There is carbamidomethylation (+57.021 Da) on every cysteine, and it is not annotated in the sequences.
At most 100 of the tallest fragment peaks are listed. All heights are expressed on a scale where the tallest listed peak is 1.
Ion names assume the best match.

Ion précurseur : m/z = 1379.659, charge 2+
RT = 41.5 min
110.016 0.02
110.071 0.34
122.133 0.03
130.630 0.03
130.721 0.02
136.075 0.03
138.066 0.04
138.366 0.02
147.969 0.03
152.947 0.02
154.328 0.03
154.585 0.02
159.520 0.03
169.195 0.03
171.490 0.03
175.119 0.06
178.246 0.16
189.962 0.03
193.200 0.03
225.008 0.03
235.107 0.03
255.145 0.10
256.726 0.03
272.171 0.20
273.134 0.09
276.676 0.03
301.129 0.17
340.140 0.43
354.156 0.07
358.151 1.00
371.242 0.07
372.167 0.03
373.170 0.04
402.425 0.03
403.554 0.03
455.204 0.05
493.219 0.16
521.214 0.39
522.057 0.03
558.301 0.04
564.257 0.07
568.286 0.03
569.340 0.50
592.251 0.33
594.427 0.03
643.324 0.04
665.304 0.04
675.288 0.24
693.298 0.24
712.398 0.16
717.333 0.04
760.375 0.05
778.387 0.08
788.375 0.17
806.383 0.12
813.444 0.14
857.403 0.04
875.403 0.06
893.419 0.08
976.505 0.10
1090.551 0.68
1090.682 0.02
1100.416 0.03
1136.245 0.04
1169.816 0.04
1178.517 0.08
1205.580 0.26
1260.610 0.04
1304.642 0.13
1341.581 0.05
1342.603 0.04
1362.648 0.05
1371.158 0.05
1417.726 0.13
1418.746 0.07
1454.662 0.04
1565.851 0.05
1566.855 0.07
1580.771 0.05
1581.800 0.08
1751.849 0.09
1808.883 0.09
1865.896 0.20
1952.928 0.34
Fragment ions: y1 +R at 175.119; y2 +P at 272.171; y3 +V at 371.242; y5 +PT at 569.340; y6 +E(+14.02) at 712.398; y7 +T at 813.444; y8 +Y at 976.505; y9 +N at 1090.551; y10 +D at 1205.580; y11 +V at 1304.642; y12 +L at 1417.726; y15 +GNY at 1751.849; y16 +G at 1808.883; y17 +G at 1865.896; y18 +S at 1952.928; b3 +GYH at 358.151; b4 +Y at 521.214; b5 +A at 592.251; b6 +T at 693.298; b7 +L at 806.383; b8 +S at 893.419; b12 at 1178.517; b13 +Y at 1341.581; b14 +L at 1454.662; y2-17 at 255.145; y23-18(2+) at 1260.610; b3-18 at 340.140; b6-18 at 675.288; b7-18 at 788.375; b8-18 at 875.403; a4 at 493.219; a5 at 564.257; a6 at 665.304; a7 at 778.387; precursor-17(2+) at 1371.158; int. YA at 235.107; int. YH-28 at 273.134; int. YH at 301.129; int. HYA at 372.167; imm. H at 110.071; imm. Y at 136.075
Interpretation: GYHYATLSGGGNYLVDNYTE(+14.02)PTVPR
Probability: 90%
Competing matches: nothing close
Chemical formula: C124H180N32O40
Calculated mass: 2757.3035 Da
Backbone bonds with an ion: 20 of 24
Observed mass: 2757.303 Da
Order taken from the database: G1-H3, G11-N12, P21-T22

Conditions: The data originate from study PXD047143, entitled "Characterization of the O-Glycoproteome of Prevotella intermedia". The origin of the sample is Prevotella intermedia ATCC 25611 = DSM 20706. Experimental condition: strain: ATCC 25611. Digestion of the proteins employed trypsin. Instrument = Orbitrap Fusion Lumos.